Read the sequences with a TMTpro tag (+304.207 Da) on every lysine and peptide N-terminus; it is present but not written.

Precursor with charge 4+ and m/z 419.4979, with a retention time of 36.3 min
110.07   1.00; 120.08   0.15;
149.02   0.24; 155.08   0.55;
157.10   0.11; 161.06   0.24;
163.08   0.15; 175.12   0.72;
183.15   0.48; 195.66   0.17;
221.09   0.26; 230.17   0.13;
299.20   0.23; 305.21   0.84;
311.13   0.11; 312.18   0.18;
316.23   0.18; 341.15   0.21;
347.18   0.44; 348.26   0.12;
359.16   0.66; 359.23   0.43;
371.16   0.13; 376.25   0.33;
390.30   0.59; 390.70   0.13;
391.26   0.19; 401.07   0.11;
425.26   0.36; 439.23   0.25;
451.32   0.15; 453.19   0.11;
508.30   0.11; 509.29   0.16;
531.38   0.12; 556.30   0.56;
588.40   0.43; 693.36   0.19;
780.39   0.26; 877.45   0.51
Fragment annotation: 175.12 -> y1 +R; 312.18 -> y2 +H; 425.26 -> y3 +I; 556.30 -> y4 +M; 693.36 -> y5 +H; 347.18 -> y5^2; 780.39 -> y6 +S; 390.70 -> y6^2; 877.45 -> y7 +P; 439.23 -> y7^2; 531.38 -> b2 +IL; 588.40 -> b3 +G; 390.30 -> a1; 155.08 -> internal-GP; 453.19 -> internal-PSHM; 110.07 -> imm. H; 305.21 -> tag ion
Interpretation: ILGPIPSHMIHR - confident
Mods: only the fixed ones; Molecular formula: C70[13C]7H128N20[15N]2O17S; Calculated mass: 1673.9724 Da; Cleavages seen: 9 of 11; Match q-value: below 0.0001; Source protein: Dual specificity protein kinase CLK3 (CLK3, P49761); Precursor neutral mass: 1673.962 Da; Stretches of unproven order: I1-L2, P4-I5

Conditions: The sample derives from Homo sapiens. Experimental condition: strain: LNCaP; material: nuclear lysate. Digestion: trypsin. The mass spectrometer used was Orbitrap Exploris 480, with HCD as the fragmentation method.